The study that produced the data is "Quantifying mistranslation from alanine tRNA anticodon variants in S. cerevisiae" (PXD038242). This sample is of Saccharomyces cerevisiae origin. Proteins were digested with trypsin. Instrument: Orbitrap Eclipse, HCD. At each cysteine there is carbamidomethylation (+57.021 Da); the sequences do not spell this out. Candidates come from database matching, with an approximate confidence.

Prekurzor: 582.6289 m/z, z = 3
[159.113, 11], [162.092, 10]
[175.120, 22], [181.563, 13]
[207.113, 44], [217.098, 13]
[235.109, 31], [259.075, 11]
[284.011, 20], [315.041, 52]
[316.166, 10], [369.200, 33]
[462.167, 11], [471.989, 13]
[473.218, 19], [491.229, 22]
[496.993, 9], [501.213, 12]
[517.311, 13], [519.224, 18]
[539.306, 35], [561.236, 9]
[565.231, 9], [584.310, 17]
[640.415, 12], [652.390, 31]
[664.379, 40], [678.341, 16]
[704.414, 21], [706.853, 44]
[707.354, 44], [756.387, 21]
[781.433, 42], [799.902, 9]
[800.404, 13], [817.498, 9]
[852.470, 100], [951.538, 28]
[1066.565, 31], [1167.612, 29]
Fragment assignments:
ion	m/z
y(1) +R	175.120
y(3) +GH	369.200
y(4) +K[Acetyl]	539.306
y(5) +I	652.390
y(6) +E	781.433
y(7) +A	852.470
y(8) +V	951.538
y(9) +D	1066.565
y(10) +T	1167.612
y(10)++	584.310
y(12)++ +GM	678.341
y(13)++ +G	706.853
y(14)++ +V	756.387
y(15)++ +S	799.902
b(2) +FS	235.109
b(2)-H2O	217.098
b(3)-H2O	316.166
a(2)	207.113
y(13)++ isotope	707.354
y(15)++ isotope	800.404
Peptide matches:
1) FSVGGMTDVAEIK[Acetyl]GHR: 0.99
Elemental formula: C75H120N22O24S; Mass error: +4.7 ppm; Matched intensity: 65%; Stretches of unproven order: G5-M6, G14-H15